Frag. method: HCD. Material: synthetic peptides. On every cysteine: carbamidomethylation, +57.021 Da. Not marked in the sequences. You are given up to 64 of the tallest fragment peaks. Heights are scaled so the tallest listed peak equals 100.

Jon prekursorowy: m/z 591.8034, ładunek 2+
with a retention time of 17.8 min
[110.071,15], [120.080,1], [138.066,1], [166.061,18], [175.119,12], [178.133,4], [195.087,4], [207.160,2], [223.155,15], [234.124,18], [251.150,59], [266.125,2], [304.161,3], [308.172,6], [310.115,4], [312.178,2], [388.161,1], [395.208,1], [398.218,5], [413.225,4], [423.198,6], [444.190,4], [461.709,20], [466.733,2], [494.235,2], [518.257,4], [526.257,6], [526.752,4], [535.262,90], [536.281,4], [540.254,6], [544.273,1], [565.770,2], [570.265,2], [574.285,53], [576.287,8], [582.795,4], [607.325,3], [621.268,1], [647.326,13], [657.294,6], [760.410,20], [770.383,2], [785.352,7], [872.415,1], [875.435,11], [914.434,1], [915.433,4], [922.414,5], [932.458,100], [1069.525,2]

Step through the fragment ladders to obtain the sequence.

The neutral mass calculated from the precursor m/z 591.8034 and charge 2+ is 1181.592 Da.

From the C-terminus, the y series, with water plus one proton (19.018) as its origin:
y1 175.119: +156.101 = R
y2 312.178: +137.059 = H
y3 413.225: +101.047 = T
y4 576.287: +163.062 = Y
y5 647.326: +71.039 = A
y6 760.410: +113.084 = L/I
y7 875.435: +115.025 = D
y8 932.458: +57.023 = G
y9 1069.525: +137.067 = H
How far from the last y ion to MH+? 113.07 = L/I

For the b series, read from the N-terminus and start from a proton (1.007):
b2 251.150: +250.143 = perhaps H + L/I (order unknown)
b3 308.172: +57.022 = G
b4 423.198: +115.026 = D
b5 536.281: +113.083 = L/I
b6 607.325: +71.044 = A
b7 770.383: +163.058 = Y
From the final b ion to the full peptide (MH+, water subtracted): 394.21 = a gap (residues unknown)

For the matched peptide, LHGDLAYTHR, the calculated mass is 1181.594 Da. These steps cannot tell L from I.

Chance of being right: 0.99
Fragment assignments: 175.119 is y1 +R, 312.178 is y2 +H, 413.225 is y3 +T, 576.287 is y4 +Y, 647.326 is y5 +A, 760.410 is y6 +L, 875.435 is y7 +D, 932.458 is y8 +G, 466.733 is y8++, 1069.525 is y9 +H, 535.262 is y9++, 251.150 is b2 +LH, 308.172 is b3 +G, 423.198 is b4 +D, 536.281 is b5 +L, 607.325 is b6 +A, 304.161 is b6++, 770.383 is b7 +Y, 915.433 is y8-NH3, 526.257 is y9-H2O++, 526.752 is y9-NH3++, 223.155 is a2, 582.795 is parent-H2O++, 195.087 is int. HG, 310.115 is int. HGD, 110.071 is imm(H)